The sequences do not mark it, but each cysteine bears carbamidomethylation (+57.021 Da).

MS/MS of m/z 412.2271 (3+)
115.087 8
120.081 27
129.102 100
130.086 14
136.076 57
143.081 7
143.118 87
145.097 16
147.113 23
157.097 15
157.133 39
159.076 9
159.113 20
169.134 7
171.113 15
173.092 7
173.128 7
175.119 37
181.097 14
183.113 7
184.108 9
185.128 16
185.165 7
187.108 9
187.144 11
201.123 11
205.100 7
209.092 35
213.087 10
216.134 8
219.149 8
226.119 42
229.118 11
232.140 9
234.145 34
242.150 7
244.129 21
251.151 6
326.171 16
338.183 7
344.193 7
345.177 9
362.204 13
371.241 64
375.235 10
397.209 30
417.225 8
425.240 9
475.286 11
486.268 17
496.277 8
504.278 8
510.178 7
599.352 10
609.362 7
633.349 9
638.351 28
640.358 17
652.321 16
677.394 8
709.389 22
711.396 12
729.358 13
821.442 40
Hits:
#1 AVDKPDIVYSK [99%]
Modifications: none
Formula: C56H91N13O18
Calculated mass: 1233.6605 Da
Mass error: -0.8 ppm
Cleavages seen: 7 of 10
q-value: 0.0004
Ion assignments: y1-H2O = 129.10; y1-NH3 = 130.09; imm Y = 136.08; a2 = 143.12; y1 = 147.11; b2 = 171.11; y2-H2O = 216.13; y2 = 234.15; internal PDI = 326.17; y3 = 397.21; internal PDIV = 425.24; y4 = 496.28; y5 = 609.36; y7 = 821.44

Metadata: Digestion of the proteins employed trypsin. The instrument was Orbitrap Fusion, and the fragmentation method was HCD.